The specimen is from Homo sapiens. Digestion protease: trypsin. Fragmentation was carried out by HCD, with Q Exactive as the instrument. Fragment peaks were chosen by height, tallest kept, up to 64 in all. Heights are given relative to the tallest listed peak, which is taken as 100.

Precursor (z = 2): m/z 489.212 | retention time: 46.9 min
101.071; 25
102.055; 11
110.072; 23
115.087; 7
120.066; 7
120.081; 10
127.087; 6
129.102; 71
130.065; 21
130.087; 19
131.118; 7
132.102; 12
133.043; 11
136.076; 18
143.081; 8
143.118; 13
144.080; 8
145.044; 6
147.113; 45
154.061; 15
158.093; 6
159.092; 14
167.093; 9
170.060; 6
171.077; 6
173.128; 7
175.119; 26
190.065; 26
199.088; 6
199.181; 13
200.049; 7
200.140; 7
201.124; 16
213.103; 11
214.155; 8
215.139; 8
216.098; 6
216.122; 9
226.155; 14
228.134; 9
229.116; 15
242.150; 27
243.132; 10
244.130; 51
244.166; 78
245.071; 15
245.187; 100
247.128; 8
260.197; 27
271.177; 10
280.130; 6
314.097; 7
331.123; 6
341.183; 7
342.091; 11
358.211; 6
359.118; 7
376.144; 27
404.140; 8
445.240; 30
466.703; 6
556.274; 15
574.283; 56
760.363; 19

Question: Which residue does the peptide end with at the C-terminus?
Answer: K (lysine).

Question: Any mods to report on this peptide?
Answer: Yes, it carries carbamidomethylation on the N-terminus and carbamidomethylation on C1.

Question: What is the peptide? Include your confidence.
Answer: (+57.02)-C(+57.02)WESNPK
Probability: 0.90

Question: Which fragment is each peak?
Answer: y(1) (147.11), y(2) (244.17), y(3) (358.21), y(4) (445.24), y(5) (574.28), y(6) (760.36), b(2) (404.14), y(1)-H2O (129.10), y(1)-NH3 (130.09), y(2)-H2O (226.16), y(3)-NH3 (341.18), y(5)-H2O (556.27), a(1) (190.07), a(2) (376.14), internal ESN (331.12), Imm-E (102.06), Imm-C(cam) (133.04), Imm-W (159.09)

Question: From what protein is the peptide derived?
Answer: Beta-hexosaminidase subunit beta (HEXB, P07686), residues 360 to 366.

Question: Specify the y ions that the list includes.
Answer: y1, y2, y3, y4, y5 and y6.

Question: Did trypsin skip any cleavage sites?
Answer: Missed cleavages: none.